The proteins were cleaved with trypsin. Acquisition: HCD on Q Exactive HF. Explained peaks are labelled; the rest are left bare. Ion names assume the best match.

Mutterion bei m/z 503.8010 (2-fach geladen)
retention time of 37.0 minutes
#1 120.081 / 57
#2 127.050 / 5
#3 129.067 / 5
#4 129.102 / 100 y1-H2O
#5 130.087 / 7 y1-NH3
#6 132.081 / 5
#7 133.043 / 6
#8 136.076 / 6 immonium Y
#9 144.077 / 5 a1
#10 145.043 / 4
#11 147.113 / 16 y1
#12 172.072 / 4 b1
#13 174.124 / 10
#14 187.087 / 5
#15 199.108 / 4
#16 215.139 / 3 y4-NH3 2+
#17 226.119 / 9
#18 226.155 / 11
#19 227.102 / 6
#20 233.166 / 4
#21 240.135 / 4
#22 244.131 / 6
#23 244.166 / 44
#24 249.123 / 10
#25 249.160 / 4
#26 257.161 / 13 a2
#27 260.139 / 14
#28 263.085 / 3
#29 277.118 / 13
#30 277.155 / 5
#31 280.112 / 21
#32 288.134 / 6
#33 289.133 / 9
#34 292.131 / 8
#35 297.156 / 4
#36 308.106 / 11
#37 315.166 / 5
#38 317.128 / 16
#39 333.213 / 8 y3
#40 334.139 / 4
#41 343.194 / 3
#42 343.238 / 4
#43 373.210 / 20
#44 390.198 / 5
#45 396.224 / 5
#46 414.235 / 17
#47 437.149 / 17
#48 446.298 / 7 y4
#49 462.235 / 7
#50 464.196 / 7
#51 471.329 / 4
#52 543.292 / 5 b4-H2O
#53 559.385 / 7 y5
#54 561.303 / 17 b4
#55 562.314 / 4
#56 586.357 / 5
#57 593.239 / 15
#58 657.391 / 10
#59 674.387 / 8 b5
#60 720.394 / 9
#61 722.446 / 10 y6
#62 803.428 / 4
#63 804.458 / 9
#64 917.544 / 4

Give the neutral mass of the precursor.
Evaluating 2 × (m/z − 1.00728) gives 1005.587 Da.

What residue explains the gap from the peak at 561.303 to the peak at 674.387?
The step is 113.084; leucine or isoleucine (L/I) has residue mass 113.084 and matches it.

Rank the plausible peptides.
[Carbamidomethyl]-NLYIISVK
Probability: 0.90

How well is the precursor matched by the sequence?
We calculate m/z 503.8002, so the error is +1.6 ppm.